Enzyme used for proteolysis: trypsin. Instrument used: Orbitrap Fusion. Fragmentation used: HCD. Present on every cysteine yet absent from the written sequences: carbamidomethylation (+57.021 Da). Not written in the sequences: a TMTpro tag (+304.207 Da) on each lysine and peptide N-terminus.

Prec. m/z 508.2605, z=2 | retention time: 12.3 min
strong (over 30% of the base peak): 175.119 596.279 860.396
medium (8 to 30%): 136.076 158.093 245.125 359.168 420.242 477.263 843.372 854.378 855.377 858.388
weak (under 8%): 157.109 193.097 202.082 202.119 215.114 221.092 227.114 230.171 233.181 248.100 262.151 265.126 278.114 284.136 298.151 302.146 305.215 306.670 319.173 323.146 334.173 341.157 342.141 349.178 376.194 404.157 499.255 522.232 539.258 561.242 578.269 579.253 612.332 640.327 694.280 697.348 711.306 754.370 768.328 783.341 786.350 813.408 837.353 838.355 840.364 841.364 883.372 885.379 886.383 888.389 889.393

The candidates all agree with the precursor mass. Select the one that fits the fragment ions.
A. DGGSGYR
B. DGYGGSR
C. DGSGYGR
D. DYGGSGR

Option B: DGYGGSR.

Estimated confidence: confident, 99%
Interpreted peaks:
| m/z | ion |
|---|---|
| 136.08 | imm. Y |
| 157.11 | y1-H2O |
| 158.09 | y1-NH3 |
| 175.12 | y1 |
| 193.10 | int. GY-CO |
| 202.08 | int. GGS |
| 221.09 | int. GY |
| 245.13 | y2-NH3 |
| 262.15 | y2 |
| 278.11 | int. GYG |
| 302.15 | y3-NH3 |
| 305.22 | tag ion |
| 319.17 | y3 |
| 359.17 | y4-NH3 |
| 376.19 | y4 |
| 420.24 | b1 |
| 477.26 | b2 |
| 499.26 | precursor-H2O++ |
| 522.23 | y5-NH3 |
| 539.26 | y5 |
| 578.27 | y6-H2O |
| 579.25 | y6-NH3 |
| 596.28 | y6 |
| 612.33 | a3 |
| 640.33 | b3 |
| 697.35 | b4 |
| 754.37 | b5 |